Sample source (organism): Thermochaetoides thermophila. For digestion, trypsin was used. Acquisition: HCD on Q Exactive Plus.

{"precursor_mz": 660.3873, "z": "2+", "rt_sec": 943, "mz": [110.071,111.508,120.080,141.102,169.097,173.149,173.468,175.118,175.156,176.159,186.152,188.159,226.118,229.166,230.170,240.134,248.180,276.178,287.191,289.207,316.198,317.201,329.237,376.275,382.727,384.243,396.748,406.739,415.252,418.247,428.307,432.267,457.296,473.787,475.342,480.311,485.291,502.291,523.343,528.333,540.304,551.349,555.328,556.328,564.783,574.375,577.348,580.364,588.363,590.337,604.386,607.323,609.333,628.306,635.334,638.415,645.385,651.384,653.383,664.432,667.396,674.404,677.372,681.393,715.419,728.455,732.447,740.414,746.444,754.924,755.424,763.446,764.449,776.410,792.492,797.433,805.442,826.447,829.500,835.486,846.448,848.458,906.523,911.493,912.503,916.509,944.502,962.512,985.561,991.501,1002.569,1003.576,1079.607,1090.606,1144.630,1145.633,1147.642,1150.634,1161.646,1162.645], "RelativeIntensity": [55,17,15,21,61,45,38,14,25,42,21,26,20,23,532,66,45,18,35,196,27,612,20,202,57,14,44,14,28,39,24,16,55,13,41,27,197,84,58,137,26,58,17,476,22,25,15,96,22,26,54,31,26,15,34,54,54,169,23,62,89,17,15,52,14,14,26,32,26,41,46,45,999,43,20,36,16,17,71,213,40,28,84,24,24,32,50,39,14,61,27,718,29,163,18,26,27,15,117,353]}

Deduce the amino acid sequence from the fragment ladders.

For precursor m/z 660.3873 and charge 2+: neutral mass 1318.760 Da.

Start at 19.018 (water plus a proton) and follow the y series from the C-terminus:
y1 376.275: +357.257 = K(+229.16)
y2 523.343: +147.068 = F
y3 580.364: +57.021 = G
y4 667.396: +87.032 = S
y5 764.449: +97.053 = P
y6 835.486: +71.037 = A
y7 906.523: +71.037 = A
y8 1003.576: +97.053 = P
Remaining mass between the last y ion and MH+: 316.19 = S with the terminal +229.16

b ladder as read from the N-terminus, with a proton (1.007) as the base:
b1 317.201: +316.194 = S with the terminal +229.16
b3 485.291: +168.090 = possibly A + P (order not shown)
b4 556.328: +71.037 = A
b5 653.383: +97.055 = P
b6 740.414: +87.031 = S
b7 797.433: +57.019 = G
b8 944.502: +147.069 = F
Taking water and the last b ion from MH+ leaves 357.25 = K(+229.16)

The assignment is [+229.1629]-SPAAPSGFK[+229.1629], and calculation gives its mass as 1318.765 Da.

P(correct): 0.99
Peak annotations:
  764.449 y5
  1003.576 y8
  317.201 b1
  230.170 cleaved tag
  556.328 b4
  835.486 y6
  376.275 y1
  485.291 b3
  289.207 a1
  651.384 precursor-H2O²⁺
  528.333 a4
  580.364 y3
  667.396 y4
  906.523 y7
  502.291 y8²⁺
  240.134 int. PAA
  169.097 int. PA
  523.343 y2
  382.727 y5²⁺
  457.296 a3
  944.502 b8
  418.247 y6²⁺
  797.433 b7
  916.509 a8
  740.414 b6
  746.444 y5-H2O
  653.383 b5
  141.102 int. PA-CO
  120.080 Imm-F
  985.561 y8-H2O